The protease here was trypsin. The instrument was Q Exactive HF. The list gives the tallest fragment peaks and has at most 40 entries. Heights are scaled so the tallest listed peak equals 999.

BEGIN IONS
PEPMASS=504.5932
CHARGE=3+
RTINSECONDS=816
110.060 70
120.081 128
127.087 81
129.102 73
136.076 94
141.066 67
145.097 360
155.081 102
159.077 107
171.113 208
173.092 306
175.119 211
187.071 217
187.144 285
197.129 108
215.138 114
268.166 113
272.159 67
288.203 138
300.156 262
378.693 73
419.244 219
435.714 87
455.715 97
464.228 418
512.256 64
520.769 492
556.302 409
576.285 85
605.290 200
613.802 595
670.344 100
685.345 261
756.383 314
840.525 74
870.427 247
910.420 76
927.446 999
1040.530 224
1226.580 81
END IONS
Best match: ATIGEIGNAEHMLR [85%]; alternatively ATLGEIGNAEHMLR [10%]
Modifications: none
Matched intensity: 92%
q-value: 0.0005
Neutral mass: 1510.758 Da
Residues the ladder does not order: A1-T2, G4-E5
Ion assignments for the first candidate: 145.097 is a2; 155.081 is b2-H2O; 159.077 is int GE-CO; 171.113 is int IG; 173.092 is b2; 175.119 is y1; 187.071 is int GE; 187.144 is int TI-CO; 197.129 is int TI-H2O; 215.138 is int TI; 268.166 is b3-H2O; 272.159 is int TIG; 288.203 is y2; 300.156 is int IGE; 378.693 is y6++; 419.244 is y3; 435.714 is y7++; 455.715 is y8-NH3++; 464.228 is y8++; 512.256 is y9-NH3++; 520.769 is y9++; 556.302 is y4; 576.285 is y10-H2O++; 605.290 is y11-NH3++; 613.802 is y11++; 670.344 is y12++; 685.345 is y5; 756.383 is b8; 870.427 is y7; 910.420 is y8-NH3; 927.446 is y8; 1040.530 is y9